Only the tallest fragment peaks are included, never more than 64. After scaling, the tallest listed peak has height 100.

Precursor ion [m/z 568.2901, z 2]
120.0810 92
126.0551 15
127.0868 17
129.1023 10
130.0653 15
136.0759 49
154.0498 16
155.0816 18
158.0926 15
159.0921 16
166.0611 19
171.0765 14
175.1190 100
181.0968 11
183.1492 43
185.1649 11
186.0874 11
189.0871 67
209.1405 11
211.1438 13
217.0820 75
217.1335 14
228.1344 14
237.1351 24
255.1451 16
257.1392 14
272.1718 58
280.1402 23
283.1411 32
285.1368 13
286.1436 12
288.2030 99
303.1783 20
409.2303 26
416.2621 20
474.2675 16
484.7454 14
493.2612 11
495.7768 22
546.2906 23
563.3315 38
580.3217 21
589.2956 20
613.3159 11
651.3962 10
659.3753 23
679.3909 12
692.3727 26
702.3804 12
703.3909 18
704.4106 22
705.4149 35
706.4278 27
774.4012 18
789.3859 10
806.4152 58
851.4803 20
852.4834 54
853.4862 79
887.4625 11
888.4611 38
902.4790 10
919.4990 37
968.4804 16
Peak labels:
y_1+	175.1190
y_2+	303.1783
y_3+	416.2621
y_4+	563.3315
y_5+	692.3727
y_6+	806.4152
y_7+	919.4990
b_2+	217.0820
y_1-NH3+	158.0926
y_6-NH3+	789.3859
y_7-NH3+	902.4790
a_2+	189.0871
F immonium	120.0810
Peptide matches:
1. SELNEFLQR | firm
PTMs: none; Formula: C49H78N14O17; Backbone bonds with an ion: 7 of 8; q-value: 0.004; Protein's organism: Salpingoeca rosetta; Residues the ladder does not order: S1-E2

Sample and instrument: The proteins were cleaved with trypsin.